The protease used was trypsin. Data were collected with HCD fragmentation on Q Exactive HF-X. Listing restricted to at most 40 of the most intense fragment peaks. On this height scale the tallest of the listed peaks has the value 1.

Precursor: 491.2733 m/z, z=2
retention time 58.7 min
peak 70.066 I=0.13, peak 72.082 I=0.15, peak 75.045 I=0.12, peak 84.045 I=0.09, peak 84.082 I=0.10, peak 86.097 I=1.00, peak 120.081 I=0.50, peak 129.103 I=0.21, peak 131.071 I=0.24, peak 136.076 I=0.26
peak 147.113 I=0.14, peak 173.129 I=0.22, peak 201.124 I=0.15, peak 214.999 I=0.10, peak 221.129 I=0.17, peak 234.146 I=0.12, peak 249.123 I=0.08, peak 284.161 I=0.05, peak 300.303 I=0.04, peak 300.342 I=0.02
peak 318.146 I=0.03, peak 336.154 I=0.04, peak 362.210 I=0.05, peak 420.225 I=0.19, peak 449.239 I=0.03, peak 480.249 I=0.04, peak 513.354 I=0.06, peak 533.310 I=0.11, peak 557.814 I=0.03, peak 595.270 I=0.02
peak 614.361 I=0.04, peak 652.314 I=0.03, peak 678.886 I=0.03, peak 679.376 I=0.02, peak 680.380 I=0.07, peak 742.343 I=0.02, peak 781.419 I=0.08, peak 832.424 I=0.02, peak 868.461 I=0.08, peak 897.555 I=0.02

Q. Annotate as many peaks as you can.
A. 147.11 = y1, 234.15 = y2, 420.23 = y3, 533.31 = y4, 680.38 = y5, 781.42 = y6, 868.46 = y7, 201.12 = b2, 449.24 = b4, 129.10 = y1-H2O, 284.16 = b3-H2O, 173.13 = a2, 221.13 = int(TF-CO), 249.12 = int(TF), 318.15 = int(STF-H2O), 336.15 = int(STF), 362.21 = int(TFI), 84.08 = imm(K-NH3), 86.10 = imm(L/I), 120.08 = imm(F)

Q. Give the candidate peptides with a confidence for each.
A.
1. LSTFIWSK [0.99]

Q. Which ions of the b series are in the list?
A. b2 and b4.

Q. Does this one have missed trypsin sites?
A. The peptide contains none.